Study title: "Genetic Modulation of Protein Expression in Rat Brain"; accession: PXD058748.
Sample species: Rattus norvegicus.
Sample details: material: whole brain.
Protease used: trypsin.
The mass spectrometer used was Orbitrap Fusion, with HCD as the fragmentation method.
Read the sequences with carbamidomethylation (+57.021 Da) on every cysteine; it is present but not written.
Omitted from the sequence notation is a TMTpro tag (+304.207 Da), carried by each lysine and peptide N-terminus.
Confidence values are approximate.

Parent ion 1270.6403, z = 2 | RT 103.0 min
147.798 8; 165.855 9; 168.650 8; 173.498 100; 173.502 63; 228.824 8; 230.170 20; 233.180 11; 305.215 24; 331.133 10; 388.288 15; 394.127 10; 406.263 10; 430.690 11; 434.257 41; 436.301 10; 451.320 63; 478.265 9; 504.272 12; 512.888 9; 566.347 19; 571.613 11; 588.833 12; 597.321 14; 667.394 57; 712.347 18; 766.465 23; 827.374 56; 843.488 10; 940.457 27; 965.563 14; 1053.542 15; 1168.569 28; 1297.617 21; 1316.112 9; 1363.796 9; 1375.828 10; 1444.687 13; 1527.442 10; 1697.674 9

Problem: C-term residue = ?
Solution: The residue is lysine (K).

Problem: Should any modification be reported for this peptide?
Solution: None.

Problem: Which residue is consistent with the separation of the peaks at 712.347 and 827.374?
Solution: The spacing comes out at 115.027. That corresponds to aspartate (D), residue mass 115.027.

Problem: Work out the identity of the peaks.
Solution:
  451.32 y1
  667.39 y3
  827.37 b4
  434.26 b1
  1168.57 b7
  940.46 b5
  305.22 whole tag
  766.47 y4
  1297.62 b8
  566.35 y2
  712.35 b3
  1053.54 b6
  597.32 b2
  965.56 y6
  1444.69 b9
  394.13 internal YDD
  406.26 a1

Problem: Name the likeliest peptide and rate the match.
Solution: EYDDLLDEFMQAVTDK (firm)

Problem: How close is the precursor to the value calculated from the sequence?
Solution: The calculated value is m/z 1270.6397, and the resulting error is +0.4 ppm.